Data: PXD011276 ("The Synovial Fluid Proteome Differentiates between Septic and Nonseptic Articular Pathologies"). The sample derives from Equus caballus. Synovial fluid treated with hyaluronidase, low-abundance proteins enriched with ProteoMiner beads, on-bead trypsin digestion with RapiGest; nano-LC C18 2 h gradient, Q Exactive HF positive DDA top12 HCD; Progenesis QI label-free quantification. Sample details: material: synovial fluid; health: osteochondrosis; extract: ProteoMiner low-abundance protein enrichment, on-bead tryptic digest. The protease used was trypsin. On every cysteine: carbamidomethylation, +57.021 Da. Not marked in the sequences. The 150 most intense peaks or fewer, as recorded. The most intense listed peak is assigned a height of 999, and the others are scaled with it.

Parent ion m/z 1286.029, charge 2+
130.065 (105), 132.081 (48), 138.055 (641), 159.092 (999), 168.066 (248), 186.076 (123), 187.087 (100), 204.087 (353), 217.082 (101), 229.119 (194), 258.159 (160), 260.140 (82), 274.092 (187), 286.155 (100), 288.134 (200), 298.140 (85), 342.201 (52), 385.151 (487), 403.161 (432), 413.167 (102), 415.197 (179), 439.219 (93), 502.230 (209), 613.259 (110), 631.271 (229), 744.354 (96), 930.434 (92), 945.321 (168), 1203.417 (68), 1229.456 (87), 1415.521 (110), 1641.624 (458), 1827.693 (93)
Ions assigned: y3 (439.22) | y9 (1229.46) | y11 (1415.52) | y13 (1641.62) | y14 (1827.69) | b2 (217.08) | b3 (403.16) | b4 (502.23) | b5 (631.27) | b6 (744.35) | b7 (930.43) | b3-H2O (385.15) | b5-H2O (613.26) | int VE (229.12) | int WV-CO (258.16) | int TW-CO (260.14) | int WV (286.16) | int TW (288.13) | int PEA (298.14) | int VEL (342.20) | int PEAD (413.17) | int WVE (415.20) | imm(W) (159.09)
Matches:
1. DTWVELWPEADECQDEEYEK: strong, 90%
Species: Equus caballus